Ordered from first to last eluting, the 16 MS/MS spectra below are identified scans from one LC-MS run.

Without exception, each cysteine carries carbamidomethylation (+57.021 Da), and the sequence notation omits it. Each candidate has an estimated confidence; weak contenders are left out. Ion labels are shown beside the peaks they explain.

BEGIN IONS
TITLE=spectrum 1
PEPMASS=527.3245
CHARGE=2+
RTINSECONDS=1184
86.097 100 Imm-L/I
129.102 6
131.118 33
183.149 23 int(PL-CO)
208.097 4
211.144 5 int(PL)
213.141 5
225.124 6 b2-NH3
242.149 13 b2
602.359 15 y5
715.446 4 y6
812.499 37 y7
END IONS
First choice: IQPLTTKPR (very likely, 90%)

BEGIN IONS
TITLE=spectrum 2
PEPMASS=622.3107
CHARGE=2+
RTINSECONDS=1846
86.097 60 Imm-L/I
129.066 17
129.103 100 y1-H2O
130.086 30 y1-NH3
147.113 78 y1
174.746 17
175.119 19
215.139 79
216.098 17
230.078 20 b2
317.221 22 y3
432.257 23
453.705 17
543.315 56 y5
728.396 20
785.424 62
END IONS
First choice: DNDDKLPEAVK (very likely, 90%)

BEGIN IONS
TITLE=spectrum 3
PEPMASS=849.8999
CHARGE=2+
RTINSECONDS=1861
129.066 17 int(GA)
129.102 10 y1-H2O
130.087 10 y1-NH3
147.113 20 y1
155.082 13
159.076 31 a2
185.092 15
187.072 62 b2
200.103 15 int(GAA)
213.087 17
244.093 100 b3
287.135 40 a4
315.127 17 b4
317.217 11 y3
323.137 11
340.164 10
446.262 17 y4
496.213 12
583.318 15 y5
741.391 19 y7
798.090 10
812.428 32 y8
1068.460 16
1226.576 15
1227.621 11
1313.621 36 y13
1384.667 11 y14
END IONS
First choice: GEGAASGDELASAHEAVK (near certain, 99%)

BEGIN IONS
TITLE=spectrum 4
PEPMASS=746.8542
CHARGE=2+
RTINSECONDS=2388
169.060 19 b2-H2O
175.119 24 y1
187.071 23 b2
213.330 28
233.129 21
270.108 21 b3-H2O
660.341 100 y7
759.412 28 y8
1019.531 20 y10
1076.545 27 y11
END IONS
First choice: EGTEGPYVGNGGSIR (very likely, 90%)

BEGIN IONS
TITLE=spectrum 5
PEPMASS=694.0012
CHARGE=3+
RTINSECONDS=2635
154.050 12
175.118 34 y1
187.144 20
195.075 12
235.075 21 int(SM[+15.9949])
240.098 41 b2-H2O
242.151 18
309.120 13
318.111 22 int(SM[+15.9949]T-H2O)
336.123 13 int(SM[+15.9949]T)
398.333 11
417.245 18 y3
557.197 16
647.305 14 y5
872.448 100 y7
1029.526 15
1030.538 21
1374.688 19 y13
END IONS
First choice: EQSM[+15.9949]TITGGSSLPKDDIER (very likely, 90%)

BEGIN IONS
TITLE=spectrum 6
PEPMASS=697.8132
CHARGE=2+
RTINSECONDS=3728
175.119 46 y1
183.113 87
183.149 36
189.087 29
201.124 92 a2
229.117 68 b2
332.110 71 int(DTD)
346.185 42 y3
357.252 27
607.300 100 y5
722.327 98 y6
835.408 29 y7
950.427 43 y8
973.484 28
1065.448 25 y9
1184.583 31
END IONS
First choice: LDTDDIDNFGNR (near certain, 99%)

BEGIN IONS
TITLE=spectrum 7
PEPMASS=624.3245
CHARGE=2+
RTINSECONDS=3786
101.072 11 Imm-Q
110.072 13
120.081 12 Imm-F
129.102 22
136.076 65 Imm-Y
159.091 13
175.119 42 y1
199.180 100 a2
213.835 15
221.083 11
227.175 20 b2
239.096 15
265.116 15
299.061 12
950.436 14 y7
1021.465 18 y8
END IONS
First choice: LIASSQYFYR (very likely, 90%)

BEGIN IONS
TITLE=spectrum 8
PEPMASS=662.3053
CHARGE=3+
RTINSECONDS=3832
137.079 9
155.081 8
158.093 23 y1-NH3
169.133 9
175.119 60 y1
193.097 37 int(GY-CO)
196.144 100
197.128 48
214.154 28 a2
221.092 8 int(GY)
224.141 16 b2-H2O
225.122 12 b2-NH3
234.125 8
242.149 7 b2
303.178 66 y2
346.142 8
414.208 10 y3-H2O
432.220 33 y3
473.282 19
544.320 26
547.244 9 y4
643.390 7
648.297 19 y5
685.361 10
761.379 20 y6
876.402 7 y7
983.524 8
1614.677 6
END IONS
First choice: QLGYDNFDRDLTDEQR (near certain, 99%)

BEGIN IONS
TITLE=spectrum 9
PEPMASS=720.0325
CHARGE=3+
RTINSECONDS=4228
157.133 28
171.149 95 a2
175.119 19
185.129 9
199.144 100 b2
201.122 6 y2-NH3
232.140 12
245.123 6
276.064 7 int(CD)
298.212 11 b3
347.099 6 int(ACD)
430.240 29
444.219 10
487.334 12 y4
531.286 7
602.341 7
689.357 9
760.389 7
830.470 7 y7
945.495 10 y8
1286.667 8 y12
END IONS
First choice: VVVVACDEAGNVDLDDLRAK (very likely, 90%)

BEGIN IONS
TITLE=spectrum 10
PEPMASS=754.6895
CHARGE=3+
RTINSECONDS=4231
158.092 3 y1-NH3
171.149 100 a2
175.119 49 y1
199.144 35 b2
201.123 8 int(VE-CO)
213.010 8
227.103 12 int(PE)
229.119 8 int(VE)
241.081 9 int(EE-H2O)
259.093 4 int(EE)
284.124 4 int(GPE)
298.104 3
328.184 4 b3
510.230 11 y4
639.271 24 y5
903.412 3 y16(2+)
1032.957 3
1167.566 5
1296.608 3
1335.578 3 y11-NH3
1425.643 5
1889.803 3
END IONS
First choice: VVEEGGPELAERLEDEGYDR (very likely, 90%)

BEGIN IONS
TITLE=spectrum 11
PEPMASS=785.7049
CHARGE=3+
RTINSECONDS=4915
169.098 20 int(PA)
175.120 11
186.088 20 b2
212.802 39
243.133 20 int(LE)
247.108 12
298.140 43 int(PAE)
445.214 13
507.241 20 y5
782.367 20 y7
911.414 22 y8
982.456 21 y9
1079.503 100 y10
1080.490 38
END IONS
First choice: GQGCIVGAGALEYPAEFQGSSEK (very likely, 90%)

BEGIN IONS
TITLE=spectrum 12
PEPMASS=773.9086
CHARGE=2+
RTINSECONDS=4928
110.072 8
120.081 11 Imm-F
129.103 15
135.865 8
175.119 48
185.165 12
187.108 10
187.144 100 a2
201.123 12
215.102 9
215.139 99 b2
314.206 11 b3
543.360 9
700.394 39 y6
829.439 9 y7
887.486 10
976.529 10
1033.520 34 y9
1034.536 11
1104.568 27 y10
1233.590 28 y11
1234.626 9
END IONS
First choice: TLVEAGFEPTLVRD (near certain, 99%)

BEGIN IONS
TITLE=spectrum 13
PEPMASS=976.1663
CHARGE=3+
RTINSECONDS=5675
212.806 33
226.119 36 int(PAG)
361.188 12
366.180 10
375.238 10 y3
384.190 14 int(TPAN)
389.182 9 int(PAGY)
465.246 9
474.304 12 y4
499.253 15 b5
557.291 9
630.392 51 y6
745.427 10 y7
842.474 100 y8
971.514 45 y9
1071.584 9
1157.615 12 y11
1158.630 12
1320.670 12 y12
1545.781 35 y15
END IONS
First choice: AALNEITPANTVGEPAGYSVEPDGVVSLR (very likely, 90%)

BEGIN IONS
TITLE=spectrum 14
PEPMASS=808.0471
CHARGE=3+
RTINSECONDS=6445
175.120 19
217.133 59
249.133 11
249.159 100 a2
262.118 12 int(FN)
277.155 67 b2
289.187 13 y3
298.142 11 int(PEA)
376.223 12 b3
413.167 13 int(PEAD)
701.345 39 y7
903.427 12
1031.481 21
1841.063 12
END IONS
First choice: YIVFNFDTM[+15.9949]PFGATTPEADAAK (very likely, 90%)

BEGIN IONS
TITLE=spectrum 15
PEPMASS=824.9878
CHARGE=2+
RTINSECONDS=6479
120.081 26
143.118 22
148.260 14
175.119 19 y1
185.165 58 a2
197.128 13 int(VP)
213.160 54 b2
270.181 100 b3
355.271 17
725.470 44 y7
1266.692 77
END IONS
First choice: VIGIPSEIDGAVPLLR (very likely, 90%)

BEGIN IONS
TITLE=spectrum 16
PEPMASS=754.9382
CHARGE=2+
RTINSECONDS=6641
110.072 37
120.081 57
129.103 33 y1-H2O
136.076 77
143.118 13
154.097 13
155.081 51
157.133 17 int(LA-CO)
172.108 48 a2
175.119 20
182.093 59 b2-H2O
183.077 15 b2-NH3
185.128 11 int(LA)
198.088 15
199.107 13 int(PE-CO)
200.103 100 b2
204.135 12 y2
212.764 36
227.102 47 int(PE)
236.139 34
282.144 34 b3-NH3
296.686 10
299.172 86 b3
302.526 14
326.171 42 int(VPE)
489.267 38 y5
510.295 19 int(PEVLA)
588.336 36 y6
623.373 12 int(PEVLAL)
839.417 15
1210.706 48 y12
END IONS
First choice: QAVPEVLALVGLDGK (very likely, 90%)

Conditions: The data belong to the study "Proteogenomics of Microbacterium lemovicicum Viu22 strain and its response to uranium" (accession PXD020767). The sample originates from Microbacterium sp. LEw-1055. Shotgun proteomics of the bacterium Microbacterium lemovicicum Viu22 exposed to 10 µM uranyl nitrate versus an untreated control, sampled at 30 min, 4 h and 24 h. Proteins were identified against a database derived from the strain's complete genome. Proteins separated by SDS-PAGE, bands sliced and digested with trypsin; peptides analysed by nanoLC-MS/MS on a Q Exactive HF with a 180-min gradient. Sample conditions: strain: Viu22. Cleavage enzyme: trypsin. The measurements were made on Q Exactive HF.